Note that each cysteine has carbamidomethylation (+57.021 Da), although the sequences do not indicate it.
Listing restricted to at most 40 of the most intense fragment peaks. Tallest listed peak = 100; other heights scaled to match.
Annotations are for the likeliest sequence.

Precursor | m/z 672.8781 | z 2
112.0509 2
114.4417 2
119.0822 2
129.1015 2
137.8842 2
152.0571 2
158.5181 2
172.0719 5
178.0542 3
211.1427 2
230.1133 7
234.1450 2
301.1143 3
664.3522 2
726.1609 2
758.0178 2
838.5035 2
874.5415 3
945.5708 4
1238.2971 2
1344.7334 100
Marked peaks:
- y1-H2O, 129.1015
- b2, 172.0719
- y2, 234.1450
- b3, 301.1143
- y9, 874.5415
- y10, 945.5708
Top candidate: NGEVAATKVGALSK (90%)
Precursor error: +0.6 ppm
Matched intensity: 13%
Protein match: Thioredoxin 1 (trxA, P0AA27)
Protein positions: 84-97
Protein's organism: Escherichia coli
Observed mass: 1343.742 Da
Order taken from the database: N1-G2, A6-L12, S13-K14

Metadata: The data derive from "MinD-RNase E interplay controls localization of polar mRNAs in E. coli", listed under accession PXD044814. Organism(s): Escherichia coli. The study asks which proteins localize E. coli mRNAs to the cell poles. Polar transcripts tagged with MS2 binding sites, or an untagged binding-site control, were expressed in a minicell-producing strain. Proteins bound to MS2-GFP were pulled down from purified minicells with anti-GFP and identified by LC-MS/MS. Experimental condition: strain: chi1488 (minicell-producing); material: minicells (cell poles); extract: anti-GFP pull-down of MS2-GFP-bound RNA, on-bead tryptic digest. The sample was digested using trypsin. Data acquired on Q Exactive Plus. Processing: isotope clusters collapsed and converted to charge 1; other peaks left as measured.